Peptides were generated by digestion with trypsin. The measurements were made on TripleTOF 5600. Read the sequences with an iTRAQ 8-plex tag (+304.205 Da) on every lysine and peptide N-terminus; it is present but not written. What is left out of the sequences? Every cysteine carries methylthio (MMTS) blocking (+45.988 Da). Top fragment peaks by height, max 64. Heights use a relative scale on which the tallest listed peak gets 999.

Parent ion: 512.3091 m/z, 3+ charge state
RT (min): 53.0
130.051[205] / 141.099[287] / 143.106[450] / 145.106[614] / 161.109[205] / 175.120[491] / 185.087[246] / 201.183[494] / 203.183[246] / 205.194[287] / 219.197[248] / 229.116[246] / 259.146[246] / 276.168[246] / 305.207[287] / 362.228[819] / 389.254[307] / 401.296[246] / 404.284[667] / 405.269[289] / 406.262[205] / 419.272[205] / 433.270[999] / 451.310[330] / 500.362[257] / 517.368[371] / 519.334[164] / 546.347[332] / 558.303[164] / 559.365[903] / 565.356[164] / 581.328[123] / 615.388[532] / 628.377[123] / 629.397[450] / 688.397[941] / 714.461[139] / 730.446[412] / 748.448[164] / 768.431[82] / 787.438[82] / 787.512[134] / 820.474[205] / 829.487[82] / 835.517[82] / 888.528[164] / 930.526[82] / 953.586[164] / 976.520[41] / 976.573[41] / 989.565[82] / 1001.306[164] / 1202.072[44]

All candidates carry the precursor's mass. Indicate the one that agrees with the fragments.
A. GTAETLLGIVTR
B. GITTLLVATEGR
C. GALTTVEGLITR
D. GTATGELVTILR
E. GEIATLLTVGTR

C
For the b and y ions, the match counts are 3 for A, 2 for B, 12 for C, 2 for D and 3 for E.

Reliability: 99%
Fragment annotation: y1 = 175.120, y2 = 276.168, y3 = 389.254, y5 = 559.365, y6 = 688.397, y8 = 888.528, y9 = 989.565, b1 = 362.228, b2 = 433.270, b3 = 546.347, b5 = 748.448, b7 = 976.573, b4-18 = 629.397, b5-18 = 730.446, a2 = 405.269